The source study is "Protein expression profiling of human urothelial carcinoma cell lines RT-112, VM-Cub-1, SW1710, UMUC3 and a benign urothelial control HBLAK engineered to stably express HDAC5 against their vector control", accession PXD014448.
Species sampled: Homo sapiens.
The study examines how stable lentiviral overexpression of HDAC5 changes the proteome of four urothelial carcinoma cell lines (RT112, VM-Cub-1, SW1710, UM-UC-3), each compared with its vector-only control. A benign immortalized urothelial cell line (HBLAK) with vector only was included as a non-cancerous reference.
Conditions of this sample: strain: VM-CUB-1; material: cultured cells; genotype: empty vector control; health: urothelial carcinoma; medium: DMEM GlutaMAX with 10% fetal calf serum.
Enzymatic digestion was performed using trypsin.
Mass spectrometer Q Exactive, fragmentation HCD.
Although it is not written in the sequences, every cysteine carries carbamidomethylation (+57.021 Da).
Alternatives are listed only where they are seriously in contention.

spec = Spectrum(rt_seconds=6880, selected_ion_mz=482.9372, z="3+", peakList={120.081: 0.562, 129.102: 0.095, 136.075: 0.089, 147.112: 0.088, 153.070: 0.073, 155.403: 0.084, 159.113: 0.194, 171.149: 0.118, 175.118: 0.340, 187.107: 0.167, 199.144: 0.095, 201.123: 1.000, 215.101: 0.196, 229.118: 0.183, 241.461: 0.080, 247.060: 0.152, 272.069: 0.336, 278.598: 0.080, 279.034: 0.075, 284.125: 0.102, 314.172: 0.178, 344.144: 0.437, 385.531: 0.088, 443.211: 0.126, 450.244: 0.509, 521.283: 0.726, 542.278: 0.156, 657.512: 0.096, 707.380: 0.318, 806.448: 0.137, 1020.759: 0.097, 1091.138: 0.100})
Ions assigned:
201.123  a2
521.283  y5
120.081  imm(F)
450.244  y4
344.144  b3
175.118  y1
707.380  y7
215.101  internal DV
159.113  internal VS-CO
229.118  b2
314.172  internal DVV
187.107  internal VS
542.278  b5
806.448  y8
443.211  b4
171.149  internal VV-CO
199.144  internal VV
Possible peptides:
#1 DLDVVVVSVAGAFR: 0.99
Mods: none
Chemical formula: C65H107N17O20
Theoretical neutral mass: 1445.7878 Da
Matched intensity: 77%
Cleavages seen: 9 of 13
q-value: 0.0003
Protein match: Atlastin-3 (ATL3, Q6DD88)
Observed mass: 1445.790 Da
Order taken from the database: D1-L2, S8-V9, G11-F13